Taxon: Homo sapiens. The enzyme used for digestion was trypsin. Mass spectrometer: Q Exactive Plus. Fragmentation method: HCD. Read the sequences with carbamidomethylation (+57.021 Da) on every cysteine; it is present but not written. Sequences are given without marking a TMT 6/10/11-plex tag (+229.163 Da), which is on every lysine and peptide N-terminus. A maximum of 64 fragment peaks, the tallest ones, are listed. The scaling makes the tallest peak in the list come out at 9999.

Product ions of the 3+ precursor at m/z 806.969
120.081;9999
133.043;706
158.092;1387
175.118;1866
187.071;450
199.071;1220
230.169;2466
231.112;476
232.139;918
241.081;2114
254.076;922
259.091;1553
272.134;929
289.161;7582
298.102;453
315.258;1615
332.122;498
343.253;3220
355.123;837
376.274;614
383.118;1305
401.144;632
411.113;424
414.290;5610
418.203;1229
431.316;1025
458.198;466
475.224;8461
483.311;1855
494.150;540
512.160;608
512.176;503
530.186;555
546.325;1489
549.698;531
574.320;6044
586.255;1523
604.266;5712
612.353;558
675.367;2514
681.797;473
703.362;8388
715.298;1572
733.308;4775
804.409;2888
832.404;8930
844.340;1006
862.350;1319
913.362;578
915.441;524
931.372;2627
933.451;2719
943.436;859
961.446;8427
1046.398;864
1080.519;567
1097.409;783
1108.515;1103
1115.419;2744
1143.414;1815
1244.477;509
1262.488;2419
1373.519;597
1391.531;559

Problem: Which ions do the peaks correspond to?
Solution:
mz,ion
120.081,immonium F
133.043,immonium C(cam)
158.092,y(1)-NH3
175.118,y(1)
187.071,EG internal
230.169,cleaved tag
232.139,y(2)
241.081,EE-H2O internal
259.091,EE internal
272.134,y(3)-NH3
289.161,y(3)
315.258,a(1)
343.253,b(1)
414.290,b(2)
418.203,y(4)
458.198,y(5)-NH3
475.224,y(5)
546.325,a(3)
574.320,b(3)
586.255,y(6)-H2O
604.266,y(6)
675.367,a(4)
703.362,b(4)
715.298,y(7)-H2O
733.308,y(7)
804.409,a(5)
832.404,b(5)
844.340,y(8)-H2O
862.350,y(8)
931.372,y(9)-H3PO4
933.451,a(6)
943.436,b(6)-H2O
961.446,b(6)
1046.398,y(10)-H3PO4
1080.519,a(7)
1108.515,b(7)

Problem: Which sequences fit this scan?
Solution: {"IACEEEFS[Phospho]DS[Phospho]EEEGEGGR": "99%"}

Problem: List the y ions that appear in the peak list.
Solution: y1, y2, y3, y4, y5, y6, y7 and y8.

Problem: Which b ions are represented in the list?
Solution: b1, b2, b3, b4, b5, b6 and b7.

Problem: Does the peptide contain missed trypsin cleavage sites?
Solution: None.